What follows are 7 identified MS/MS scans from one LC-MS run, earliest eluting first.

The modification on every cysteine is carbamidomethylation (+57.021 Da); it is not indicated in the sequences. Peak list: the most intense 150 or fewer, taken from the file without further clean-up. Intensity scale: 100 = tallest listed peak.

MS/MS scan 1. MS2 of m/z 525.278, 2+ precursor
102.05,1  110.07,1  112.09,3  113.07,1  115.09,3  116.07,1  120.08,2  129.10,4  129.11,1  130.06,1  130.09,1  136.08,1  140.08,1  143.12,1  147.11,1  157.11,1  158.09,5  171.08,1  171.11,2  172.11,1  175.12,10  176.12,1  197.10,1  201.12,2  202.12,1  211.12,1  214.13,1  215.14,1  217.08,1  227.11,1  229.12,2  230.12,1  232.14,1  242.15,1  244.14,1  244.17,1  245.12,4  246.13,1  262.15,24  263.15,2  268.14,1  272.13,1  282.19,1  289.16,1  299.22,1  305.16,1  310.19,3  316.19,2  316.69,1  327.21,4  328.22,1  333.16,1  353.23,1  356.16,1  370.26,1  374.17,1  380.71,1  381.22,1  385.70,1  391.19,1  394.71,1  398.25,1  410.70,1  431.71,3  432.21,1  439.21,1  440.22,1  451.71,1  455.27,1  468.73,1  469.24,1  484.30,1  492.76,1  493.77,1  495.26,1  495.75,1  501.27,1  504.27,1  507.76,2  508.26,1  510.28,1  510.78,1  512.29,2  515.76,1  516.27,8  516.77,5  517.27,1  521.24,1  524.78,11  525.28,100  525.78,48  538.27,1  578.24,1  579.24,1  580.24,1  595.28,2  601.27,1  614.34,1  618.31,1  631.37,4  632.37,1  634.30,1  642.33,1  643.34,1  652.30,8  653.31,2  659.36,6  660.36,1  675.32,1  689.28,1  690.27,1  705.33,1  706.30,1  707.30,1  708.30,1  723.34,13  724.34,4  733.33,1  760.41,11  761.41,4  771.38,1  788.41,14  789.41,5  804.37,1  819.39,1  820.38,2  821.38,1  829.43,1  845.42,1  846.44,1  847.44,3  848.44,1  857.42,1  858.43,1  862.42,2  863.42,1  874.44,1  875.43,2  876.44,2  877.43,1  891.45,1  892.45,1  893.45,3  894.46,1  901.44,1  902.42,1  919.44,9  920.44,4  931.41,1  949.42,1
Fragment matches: 525.28 prec++ | 525.78 prec++ isotope | 262.15 y2 | 788.41 b8 | 723.34 y7 | 760.41 a8 | 175.12 y1 | 919.44 y9-NH3 | 516.27 prec-H2O++ | 652.30 y6 | 659.36 b7 | 516.77 prec-H2O++ isotope | 789.41 b8 isotope | 158.09 y1-NH3 | 327.21 b3 | 245.12 y2-NH3 | 761.41 a8 isotope | 920.44 y9-NH3 isotope | 724.34 y7 isotope | 631.37 a7 | 112.09 imm R-NH3 | 310.19 b3-NH3 | 847.44 a9 | 431.71 y8-NH3++ | 875.43 b9 | 862.42 y8-NH3 | 512.29 b6 | 653.31 y6 isotope | 595.28 y5 | 171.11 b2 | 876.44 b9 isotope | 263.15 y2 isotope | 120.08 imm F | 517.27 prec-H2O++ 2nd isotope | 660.36 b7 isotope | 143.12 a2 | 299.22 a3 | 468.73 y9++ | 432.21 y8-NH3++ isotope | 632.37 a7 isotope | 440.22 y8++ | 495.26 b6-NH3 | 848.44 a9 isotope | 398.25 b4 | 857.42 b9-H2O | 381.22 b4-NH3 | 176.12 y1 isotope | 469.24 y9++ isotope | 391.19 y3 | 538.27 y4 | 863.42 y8-NH3 isotope | 157.11 y1-H2O | 244.14 y2-H2O | 642.33 b7-NH3 | 705.33 y7-H2O | 370.26 a4 | 102.05 imm E | 394.71 b8++ | 455.27 b5 | 374.17 y3-NH3 | 858.43 b9-H2O isotope | 328.22 b3 isotope | 246.13 y2-NH3 isotope | 385.70 b8-H2O++ | 129.11 imm R | 521.24 y4-NH3 | 771.38 b8-NH3 | 333.16 int AGGF | 643.34 b7-NH3 isotope | 214.13 int GR | 217.08 int ES
Leading candidate: LGRAGGFESR
Certainty: 0.99
Elemental formula: C44H72N16O14

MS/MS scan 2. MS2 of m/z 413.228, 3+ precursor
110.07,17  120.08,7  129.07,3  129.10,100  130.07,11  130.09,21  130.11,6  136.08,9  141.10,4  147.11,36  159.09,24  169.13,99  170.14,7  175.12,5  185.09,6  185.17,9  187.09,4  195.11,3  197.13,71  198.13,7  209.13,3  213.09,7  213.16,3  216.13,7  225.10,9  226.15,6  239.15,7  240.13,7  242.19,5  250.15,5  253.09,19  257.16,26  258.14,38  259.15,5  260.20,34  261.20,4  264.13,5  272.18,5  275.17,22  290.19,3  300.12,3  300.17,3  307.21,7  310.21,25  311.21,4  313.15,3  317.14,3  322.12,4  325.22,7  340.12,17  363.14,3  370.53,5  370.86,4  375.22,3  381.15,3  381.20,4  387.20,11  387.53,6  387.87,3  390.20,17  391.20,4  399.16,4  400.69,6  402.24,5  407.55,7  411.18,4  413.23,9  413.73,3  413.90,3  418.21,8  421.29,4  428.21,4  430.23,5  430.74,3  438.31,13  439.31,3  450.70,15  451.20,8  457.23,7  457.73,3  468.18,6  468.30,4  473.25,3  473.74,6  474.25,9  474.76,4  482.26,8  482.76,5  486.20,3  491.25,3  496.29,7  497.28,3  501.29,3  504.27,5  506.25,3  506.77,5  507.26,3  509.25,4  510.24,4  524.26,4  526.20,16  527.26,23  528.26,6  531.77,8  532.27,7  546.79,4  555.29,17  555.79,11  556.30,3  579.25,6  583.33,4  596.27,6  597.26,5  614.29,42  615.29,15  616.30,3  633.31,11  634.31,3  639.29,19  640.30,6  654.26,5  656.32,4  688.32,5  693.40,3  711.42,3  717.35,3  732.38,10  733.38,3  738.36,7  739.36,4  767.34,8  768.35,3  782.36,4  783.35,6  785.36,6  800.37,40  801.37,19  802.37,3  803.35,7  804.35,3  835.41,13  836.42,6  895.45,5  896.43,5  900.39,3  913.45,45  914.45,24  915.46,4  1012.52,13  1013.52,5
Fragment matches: 129.10 y1-H2O | 913.45 y7 | 614.29 y5 | 800.37 y6 | 258.14 y2-NH3 | 147.11 y1 | 257.16 y2-H2O | 310.21 int PVL | 159.09 imm W | 914.45 y7 isotope | 527.26 y4 | 275.17 y2 | 130.09 y1-NH3 | 801.37 y6 isotope | 340.12 int SHD | 110.07 imm H | 390.20 y3 | 555.29 y9++ | 526.20 int WSHD | 615.29 y5 isotope | 438.31 b4 | 1012.52 y8 | 555.79 y9++ isotope | 413.23 prec+++ | 482.26 b8++ | 457.23 y7++ | 307.21 b3-H2O | 325.22 b3 | 496.29 int PVLW | 407.55 prec-NH3+++ | 528.26 y4 isotope | 473.74 b8-NH3++ | 468.18 int SHDQ | 130.11 y1-H2O isotope | 400.69 y6++ | 226.15 b2 | 596.27 y5-H2O | 783.35 y6-NH3 | 895.45 y7-H2O | 506.77 y8++ | 597.26 y5-NH3 | 370.53 y9+++ | 896.43 y7-NH3 | 482.76 b8++ isotope | 264.13 y4++ | 1013.52 y8 isotope | 259.15 y2-NH3 isotope | 421.29 b4-NH3 | 583.33 int PVLWS | 322.12 int SHD-H2O | 311.21 int PVL isotope | 782.36 y6-H2O | 915.46 y7 2nd isotope | 509.25 y4-H2O | 411.18 int WSH | 524.26 int LWSH | 187.09 y3-NH3++ | 391.20 y3 isotope | 370.86 y9+++ isotope | 556.30 y9++ 2nd isotope | 616.30 y5 2nd isotope | 457.73 y7++ isotope | 711.42 b6 | 381.15 int HDQ | 802.37 y6 2nd isotope | 473.25 b8-H2O++ | 209.13 b2-NH3 | 439.31 b4 isotope | 693.40 b6-H2O
Leading candidate: KPVLWSHDQK
Certainty: 0.99
Elemental formula: C57H88N16O15

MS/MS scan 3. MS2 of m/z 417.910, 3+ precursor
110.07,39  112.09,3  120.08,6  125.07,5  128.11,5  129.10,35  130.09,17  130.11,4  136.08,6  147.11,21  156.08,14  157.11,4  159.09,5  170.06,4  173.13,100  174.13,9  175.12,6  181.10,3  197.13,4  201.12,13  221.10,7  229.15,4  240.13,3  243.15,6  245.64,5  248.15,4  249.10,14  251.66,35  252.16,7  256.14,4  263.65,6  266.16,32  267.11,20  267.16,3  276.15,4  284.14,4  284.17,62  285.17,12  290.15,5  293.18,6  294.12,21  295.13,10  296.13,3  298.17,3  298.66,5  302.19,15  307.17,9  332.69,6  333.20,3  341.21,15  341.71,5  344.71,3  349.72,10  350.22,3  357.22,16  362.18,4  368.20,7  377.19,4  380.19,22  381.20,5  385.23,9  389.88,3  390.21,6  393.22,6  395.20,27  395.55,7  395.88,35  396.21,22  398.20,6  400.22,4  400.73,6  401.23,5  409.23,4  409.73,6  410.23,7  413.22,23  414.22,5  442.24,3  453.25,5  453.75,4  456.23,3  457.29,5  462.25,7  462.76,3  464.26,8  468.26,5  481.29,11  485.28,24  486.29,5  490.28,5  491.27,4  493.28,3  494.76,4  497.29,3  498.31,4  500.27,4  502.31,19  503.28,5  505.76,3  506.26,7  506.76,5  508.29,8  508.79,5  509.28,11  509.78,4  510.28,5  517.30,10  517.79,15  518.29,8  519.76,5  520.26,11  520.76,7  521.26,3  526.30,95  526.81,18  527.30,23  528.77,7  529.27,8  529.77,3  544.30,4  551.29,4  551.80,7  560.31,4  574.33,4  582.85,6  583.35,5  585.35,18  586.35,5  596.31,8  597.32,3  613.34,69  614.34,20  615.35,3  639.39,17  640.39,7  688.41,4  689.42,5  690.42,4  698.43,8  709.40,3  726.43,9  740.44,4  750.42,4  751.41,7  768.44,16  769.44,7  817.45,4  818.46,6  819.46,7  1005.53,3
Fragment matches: 173.13 a2 | 526.30 y4 | 613.34 b5 | 284.17 y2 | 110.07 imm H | 129.10 y1-H2O | 266.16 y2-H2O | 395.20 y3-H2O | 485.28 b4 | 413.22 y3 | 527.30 y4 isotope | 380.19 int LEH | 147.11 y1 | 614.34 b5 isotope | 267.11 int EH | 585.35 a5 | 639.39 y5 | 130.09 y1-NH3 | 357.22 b3 | 517.79 y8-NH3++ | 249.10 int EH-H2O | 201.12 b2 | 285.17 y2 isotope | 517.30 y8-H2O++ | 307.17 b5++ | 726.43 b6 | 174.13 a2 isotope | 596.31 b5-NH3 | 518.29 y8-NH3++ isotope | 698.43 a6 | 508.29 y4-H2O | 640.39 y5 isotope | 582.85 y9++ | 243.15 b4++ | 263.65 y4++ | 457.29 a4 | 586.35 a5 isotope | 298.66 b5-NH3++ | 486.29 b4 isotope | 468.26 b4-NH3 | 381.20 int LEH isotope | 583.35 y9++ isotope | 414.22 y3 isotope | 362.18 int LEH-H2O | 574.33 y9-NH3++ | 130.11 y1-H2O isotope | 750.42 y6-NH3 | 112.09 imm R-NH3 | 597.32 b5-NH3 isotope | 267.16 y2-H2O isotope | 709.40 b6-NH3 | 298.17 b5-H2O++ | 493.28 int ILEH
Leading candidate: SIRQQILEHK
Certainty: 0.99
Elemental formula: C54H94N18O16

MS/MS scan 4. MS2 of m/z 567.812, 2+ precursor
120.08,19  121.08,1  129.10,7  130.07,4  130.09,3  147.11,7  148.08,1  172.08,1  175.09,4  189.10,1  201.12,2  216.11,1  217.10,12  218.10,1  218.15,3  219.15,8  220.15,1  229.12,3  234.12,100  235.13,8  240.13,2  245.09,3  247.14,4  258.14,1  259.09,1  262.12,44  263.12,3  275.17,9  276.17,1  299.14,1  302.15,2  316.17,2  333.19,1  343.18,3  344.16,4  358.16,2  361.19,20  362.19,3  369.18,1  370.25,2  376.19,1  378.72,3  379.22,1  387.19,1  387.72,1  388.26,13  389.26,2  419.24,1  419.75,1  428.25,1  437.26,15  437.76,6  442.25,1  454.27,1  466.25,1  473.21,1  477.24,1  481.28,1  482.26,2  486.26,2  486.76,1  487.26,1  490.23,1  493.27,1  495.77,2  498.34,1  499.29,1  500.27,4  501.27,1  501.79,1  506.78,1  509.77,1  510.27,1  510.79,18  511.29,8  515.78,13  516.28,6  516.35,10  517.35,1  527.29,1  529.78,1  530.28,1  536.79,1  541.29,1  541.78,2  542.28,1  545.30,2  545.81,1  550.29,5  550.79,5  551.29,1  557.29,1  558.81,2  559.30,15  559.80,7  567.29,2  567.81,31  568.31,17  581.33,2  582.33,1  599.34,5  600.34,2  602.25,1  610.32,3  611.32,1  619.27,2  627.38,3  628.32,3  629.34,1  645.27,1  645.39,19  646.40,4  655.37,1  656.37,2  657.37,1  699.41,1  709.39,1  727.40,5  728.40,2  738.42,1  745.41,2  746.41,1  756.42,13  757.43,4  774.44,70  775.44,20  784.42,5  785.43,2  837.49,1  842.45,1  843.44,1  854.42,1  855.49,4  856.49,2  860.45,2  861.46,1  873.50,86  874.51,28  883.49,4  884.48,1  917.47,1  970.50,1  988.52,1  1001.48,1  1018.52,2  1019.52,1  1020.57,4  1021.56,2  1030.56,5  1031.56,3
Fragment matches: 234.12 a2 | 873.50 y8 | 774.44 y7 | 262.12 b2 | 567.81 prec++ | 874.51 y8 isotope | 361.19 b3 | 775.44 y7 isotope | 120.08 imm F | 645.39 y6 | 510.79 y9++ | 568.31 prec++ isotope | 437.26 y8++ | 559.30 prec-NH3++ | 756.42 y7-H2O | 388.26 y4 | 516.35 y5 | 275.17 y3 | 511.29 y9++ isotope | 235.13 a2 isotope | 219.15 int FV-CO | 147.11 y1 | 559.80 prec-NH3++ isotope | 129.10 y1-H2O | 437.76 y8++ isotope | 855.49 y8-H2O | 344.16 b3-NH3 | 757.43 y7-H2O isotope | 646.40 y6 isotope | 247.14 int FV | 1020.57 y9 | 500.27 int EEKL | 378.72 y7-H2O++ | 627.38 y6-H2O | 263.12 b2 isotope | 245.09 b2-NH3 | 229.12 int VE | 343.18 b3-H2O | 130.09 y1-NH3 | 218.15 y2 | 362.19 b3 isotope | 358.16 int VEE | 486.26 int VEEK | 201.12 y2-NH3 | 370.25 y4-H2O | 558.81 prec-H2O++ | 389.26 y4 isotope | 860.45 b7 | 856.49 y8-H2O isotope | 619.27 b5 | 387.72 y7++ | 490.23 b4 | 258.14 y3-NH3 | 517.35 y5 isotope | 369.18 int EEK-H2O | 501.79 y9-H2O++ | 387.19 int EEK | 121.08 imm F isotope | 473.21 b4-NH3 | 917.47 b8 | 428.25 y8-H2O++ | 376.19 int FVE | 487.26 int VEEK isotope | 259.09 int EE | 276.17 y3 isotope | 842.45 b7-H2O | 333.19 a3 | 602.25 b5-NH3 | 379.22 y7-H2O++ isotope | 220.15 int FV-CO isotope | 970.50 b9-H2O
Leading candidate: NFVEEKLGAK
Certainty: 0.99
Elemental formula: C51H83N13O16

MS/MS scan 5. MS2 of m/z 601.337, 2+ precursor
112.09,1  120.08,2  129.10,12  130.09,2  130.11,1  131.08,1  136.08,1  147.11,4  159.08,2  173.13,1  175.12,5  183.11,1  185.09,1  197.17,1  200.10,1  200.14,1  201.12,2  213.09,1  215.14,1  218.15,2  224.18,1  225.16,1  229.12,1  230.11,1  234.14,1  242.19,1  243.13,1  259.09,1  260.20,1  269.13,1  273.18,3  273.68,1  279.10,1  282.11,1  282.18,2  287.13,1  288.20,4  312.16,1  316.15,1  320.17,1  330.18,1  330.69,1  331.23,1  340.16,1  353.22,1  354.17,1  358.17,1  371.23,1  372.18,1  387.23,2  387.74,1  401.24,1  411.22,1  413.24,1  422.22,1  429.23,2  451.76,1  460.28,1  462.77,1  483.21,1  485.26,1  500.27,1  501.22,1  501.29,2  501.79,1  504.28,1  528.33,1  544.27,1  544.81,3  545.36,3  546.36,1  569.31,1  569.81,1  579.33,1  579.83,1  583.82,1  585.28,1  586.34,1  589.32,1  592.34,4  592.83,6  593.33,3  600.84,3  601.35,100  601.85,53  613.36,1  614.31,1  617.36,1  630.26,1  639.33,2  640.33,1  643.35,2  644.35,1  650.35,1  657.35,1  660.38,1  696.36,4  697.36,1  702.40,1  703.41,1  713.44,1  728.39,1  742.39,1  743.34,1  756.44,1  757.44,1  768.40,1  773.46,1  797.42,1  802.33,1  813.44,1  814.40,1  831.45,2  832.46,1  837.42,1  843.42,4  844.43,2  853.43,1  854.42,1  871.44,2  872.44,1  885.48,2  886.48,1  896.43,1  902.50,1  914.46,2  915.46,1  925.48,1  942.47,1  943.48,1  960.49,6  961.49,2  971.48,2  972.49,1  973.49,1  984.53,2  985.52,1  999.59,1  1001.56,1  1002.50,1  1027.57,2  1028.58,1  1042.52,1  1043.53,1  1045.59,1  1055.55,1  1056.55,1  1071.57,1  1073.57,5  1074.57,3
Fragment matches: 129.10 y1-H2O | 960.49 y8 | 592.83 prec-NH3++ | 1073.57 y9 | 592.34 prec-H2O++ | 147.11 y1 | 1074.57 y9 isotope | 593.33 prec-NH3++ isotope | 218.15 y2 | 961.49 y8 isotope | 984.53 b8 | 871.44 b7 | 1027.57 a9 | 831.45 y7 | 201.12 y2-NH3 | 130.09 y1-NH3 | 702.40 y6 | 331.23 y3 | 1055.55 b9 | 372.18 int LEE | 460.28 y4 | 589.32 y5 | 242.19 b2 | 200.14 y2-H2O | 225.16 b2-NH3 | 1028.58 a9 isotope | 872.44 b7 isotope | 942.47 y8-H2O | 371.23 b3 | 832.46 y7 isotope | 742.39 b6 | 130.11 y1-H2O isotope | 613.36 b5 | 224.18 b2-H2O | 485.26 int LEEL | 353.22 b3-H2O | 501.22 int EELE | 854.42 b7-NH3 | 1056.55 b9 isotope | 943.48 y8-H2O isotope | 853.43 b7-H2O | 500.27 b4 | 354.17 int LEE-H2O | 813.44 y7-H2O
Leading candidate: KLEELEELAK
Certainty: 0.99
Elemental formula: C53H92N12O19

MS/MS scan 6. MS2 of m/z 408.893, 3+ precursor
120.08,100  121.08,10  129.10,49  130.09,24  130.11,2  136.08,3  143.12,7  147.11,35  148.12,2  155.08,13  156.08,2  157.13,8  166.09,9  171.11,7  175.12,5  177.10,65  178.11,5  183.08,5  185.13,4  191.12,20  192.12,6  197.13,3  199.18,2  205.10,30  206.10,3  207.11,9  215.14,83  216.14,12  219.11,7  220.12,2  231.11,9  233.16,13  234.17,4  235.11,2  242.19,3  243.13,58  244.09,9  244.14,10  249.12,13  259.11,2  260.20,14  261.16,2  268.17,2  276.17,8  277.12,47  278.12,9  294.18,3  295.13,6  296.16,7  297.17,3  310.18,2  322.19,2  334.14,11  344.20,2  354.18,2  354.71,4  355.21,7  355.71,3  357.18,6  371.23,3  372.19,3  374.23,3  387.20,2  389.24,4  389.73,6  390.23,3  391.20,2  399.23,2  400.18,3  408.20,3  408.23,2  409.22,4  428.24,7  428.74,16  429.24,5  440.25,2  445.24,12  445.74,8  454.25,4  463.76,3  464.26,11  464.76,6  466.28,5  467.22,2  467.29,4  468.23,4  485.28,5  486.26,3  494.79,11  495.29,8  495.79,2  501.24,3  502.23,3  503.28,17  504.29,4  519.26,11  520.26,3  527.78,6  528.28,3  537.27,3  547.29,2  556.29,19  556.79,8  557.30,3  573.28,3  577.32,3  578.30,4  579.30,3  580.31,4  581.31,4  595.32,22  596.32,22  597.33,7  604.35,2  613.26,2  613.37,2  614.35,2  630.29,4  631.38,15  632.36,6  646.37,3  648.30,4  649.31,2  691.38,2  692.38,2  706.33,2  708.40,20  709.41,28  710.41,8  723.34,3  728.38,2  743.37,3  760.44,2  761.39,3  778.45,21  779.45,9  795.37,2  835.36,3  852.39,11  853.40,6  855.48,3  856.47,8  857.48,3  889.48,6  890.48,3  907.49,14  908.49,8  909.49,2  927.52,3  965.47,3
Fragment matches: 120.08 imm F | 129.10 y1-H2O | 147.11 y1 | 130.09 y1-NH3 | 778.45 y6 | 556.29 y9++ | 503.28 y4 | 631.38 y5 | 260.20 y2 | 907.49 y7 | 445.24 y7-H2O++ | 334.14 int GFE | 519.26 int EFKN | 121.08 imm F isotope | 779.45 y6 isotope | 556.79 y9++ isotope | 445.74 y7-H2O++ isotope | 908.49 y7 isotope | 171.11 b2 | 143.12 a2 | 527.78 y8++ | 357.18 int NEI | 389.73 y6++ | 889.48 y7-H2O | 485.28 y4-H2O | 389.24 y3 | 504.29 y4 isotope | 454.25 y7++ | 890.48 y7-H2O isotope | 486.26 y4-NH3 | 557.30 y9++ 2nd isotope | 372.19 int KNE | 371.23 y3-H2O | 528.28 y8++ isotope | 390.23 y6++ isotope | 242.19 y2-H2O | 520.26 int EFKN isotope | 965.47 b8 | 130.11 y1-H2O isotope | 613.37 y5-H2O | 148.12 y1 isotope | 909.49 y7 2nd isotope | 354.18 int KNE-H2O | 614.35 y5-NH3 | 760.44 y6-H2O
Leading candidate: LGFEFKNEIK
Certainty: 0.99
Elemental formula: C58H89N13O16

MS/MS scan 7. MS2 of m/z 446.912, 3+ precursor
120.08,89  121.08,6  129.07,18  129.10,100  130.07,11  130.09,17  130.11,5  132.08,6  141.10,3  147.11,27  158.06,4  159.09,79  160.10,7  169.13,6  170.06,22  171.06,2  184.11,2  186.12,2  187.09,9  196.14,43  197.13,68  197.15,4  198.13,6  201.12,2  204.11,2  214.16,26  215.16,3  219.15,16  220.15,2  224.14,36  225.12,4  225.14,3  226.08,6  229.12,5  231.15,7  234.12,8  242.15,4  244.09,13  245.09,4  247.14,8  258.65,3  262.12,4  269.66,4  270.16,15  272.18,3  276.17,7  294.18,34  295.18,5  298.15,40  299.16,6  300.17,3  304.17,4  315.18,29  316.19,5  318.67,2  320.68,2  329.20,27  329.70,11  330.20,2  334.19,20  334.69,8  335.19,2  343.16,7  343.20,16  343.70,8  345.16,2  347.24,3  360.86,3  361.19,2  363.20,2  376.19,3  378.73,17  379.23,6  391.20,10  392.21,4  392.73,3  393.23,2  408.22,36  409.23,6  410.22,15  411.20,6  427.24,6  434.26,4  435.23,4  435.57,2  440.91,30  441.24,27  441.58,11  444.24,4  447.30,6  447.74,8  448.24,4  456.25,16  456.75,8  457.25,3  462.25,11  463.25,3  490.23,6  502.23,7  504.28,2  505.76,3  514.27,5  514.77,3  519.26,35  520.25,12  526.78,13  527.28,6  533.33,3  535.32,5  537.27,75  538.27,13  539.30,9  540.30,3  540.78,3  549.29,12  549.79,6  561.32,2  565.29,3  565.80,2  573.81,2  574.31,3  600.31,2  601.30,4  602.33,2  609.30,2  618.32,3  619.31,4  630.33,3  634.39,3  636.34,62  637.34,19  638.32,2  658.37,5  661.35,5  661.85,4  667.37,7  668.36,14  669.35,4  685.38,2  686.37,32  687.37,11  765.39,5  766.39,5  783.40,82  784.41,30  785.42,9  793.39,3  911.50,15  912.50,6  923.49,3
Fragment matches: 129.10 y1-H2O | 120.08 imm F | 783.40 y6 | 159.09 imm W | 537.27 y4 | 636.34 y5 | 224.14 b2-H2O | 408.22 y3 | 519.26 y4-H2O | 294.18 y2 | 686.37 b5-NH3 | 440.91 prec-H2O+++ | 784.41 y6 isotope | 315.18 int WK | 147.11 y1 | 441.24 prec-H2O+++ isotope | 214.16 a2 | 637.34 y5 isotope | 130.09 y1-NH3 | 219.15 int FV-CO | 456.25 y7++ | 343.20 b5-H2O++ | 911.50 y7 | 410.22 b3-H2O | 244.09 int EN | 538.27 y4 isotope | 549.29 y8++ | 441.58 prec-H2O+++ 2nd isotope | 687.37 b5-NH3 isotope | 539.30 b4-NH3 | 234.12 int NF-CO | 343.70 b5-H2O++ isotope | 456.75 y7++ isotope | 247.14 int FV | 343.16 int VEN | 276.17 y2-H2O | 160.10 imm W isotope | 490.23 int FVEN | 411.20 b3-NH3 | 549.79 y8++ isotope | 912.50 y7 isotope | 226.08 int EN-H2O | 121.08 imm F isotope | 409.23 y3 isotope | 765.39 y6-H2O | 316.19 int WK isotope | 229.12 int VE | 130.11 y1-H2O isotope | 295.18 y2 isotope | 514.27 b8-H2O++ | 262.12 int NF | 619.31 y5-NH3 | 269.66 b4-H2O++ | 225.12 b2-NH3 | 242.15 b2 | 245.09 int EN isotope | 392.73 b6-H2O++ | 540.78 y8-NH3++ | 540.30 b4-NH3 isotope | 225.14 b2-H2O isotope | 618.32 y5-H2O | 272.18 int IW-CO | 300.17 int IW | 215.16 a2 isotope | 376.19 int FVE | 514.77 b8-H2O++ isotope | 685.38 b5-H2O | 318.67 y5++ | 393.23 b6-H2O++ isotope | 201.12 int VE-CO | 561.32 int WKFV | 220.15 int FV-CO isotope
Leading candidate: QIWKFVENFK
Certainty: 0.99
Elemental formula: C66H95N15O15

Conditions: Experimental condition: run type: standard. These are HCD spectra. Sample: chemically synthesised peptides.